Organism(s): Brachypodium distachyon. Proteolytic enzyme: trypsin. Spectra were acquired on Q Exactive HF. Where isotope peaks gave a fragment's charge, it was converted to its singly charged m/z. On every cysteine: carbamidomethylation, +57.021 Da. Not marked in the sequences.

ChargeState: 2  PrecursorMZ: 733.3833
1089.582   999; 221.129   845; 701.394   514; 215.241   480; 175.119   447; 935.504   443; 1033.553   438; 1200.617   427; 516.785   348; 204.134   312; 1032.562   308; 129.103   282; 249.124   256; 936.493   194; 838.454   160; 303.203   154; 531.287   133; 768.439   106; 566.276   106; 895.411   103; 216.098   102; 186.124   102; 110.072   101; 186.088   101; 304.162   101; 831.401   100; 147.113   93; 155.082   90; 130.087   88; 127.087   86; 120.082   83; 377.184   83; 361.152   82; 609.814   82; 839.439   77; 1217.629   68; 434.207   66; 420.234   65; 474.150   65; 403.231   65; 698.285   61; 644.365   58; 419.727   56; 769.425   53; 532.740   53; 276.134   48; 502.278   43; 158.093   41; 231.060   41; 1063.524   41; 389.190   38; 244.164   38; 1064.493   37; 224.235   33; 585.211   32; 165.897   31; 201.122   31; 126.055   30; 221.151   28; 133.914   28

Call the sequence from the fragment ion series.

The precursor is at m/z 733.3833, its charge is 2+, and its neutral mass is 1464.752 Da.

Start at 19.018 (water plus a proton) and follow the y series from the C-terminus:
y1 175.119: +156.101 = R
y2 304.162: +129.043 = E
y3 403.231: +99.069 = V
y4 531.287: +128.056 = Q
y5 644.365: +113.078 = L/I
y6 701.394: +57.029 = G
y7 838.454: +137.060 = H
y8 935.504: +97.050 = P
y9 1032.562: +97.058 = P
y10 1089.582: +57.020 = G
y11 1217.629: +128.047 = Q
From the final y ion to the full peptide (MH+): 248.13 = a gap (could be F + T, in either order)

The b series is read from the N-terminus and starts from a proton (1.007):
b2 249.124: +248.117 = a gap (could be F + T, in either order)
b3 377.184: +128.060 = Q
b4 434.207: +57.023 = G
b ion 1063.524: +629.317 = residues not identified by this step
Step from the final b ion to the whole peptide (MH+ - H2O): 384.22 = residues not identified by this step

From these steps alone: (248.117 Da)QGPPHGLQVER. L is written for L/I.

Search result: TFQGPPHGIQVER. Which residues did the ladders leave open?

Gap 248.117 -> TF (248.116)
Its calculated mass is 1464.747 Da, and the precursor gives 1464.752.

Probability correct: 99%
Labelled peaks: 175.12 [y1+], 304.16 [y2+], 403.23 [y3+], 531.29 [y4+], 644.37 [y5+], 701.39 [y6+], 838.45 [y7+], 419.73 [y7++], 935.50 [y8+], 1032.56 [y9+], 516.79 [y9++], 1089.58 [y10+], 1217.63 [y11+], 249.12 [b2+], 377.18 [b3+], 434.21 [b4+], 1063.52 [b10+], 158.09 [y1-NH3+], 1200.62 [y11-NH3+], 221.13 [a2+], 127.09 [internal GP-CO], 155.08 [internal GP], 186.09 [internal QG], 276.13 [internal FQ], 389.19 [internal GPPH], 502.28 [internal PPHGI], 110.07 [imm. H], 120.08 [imm. F]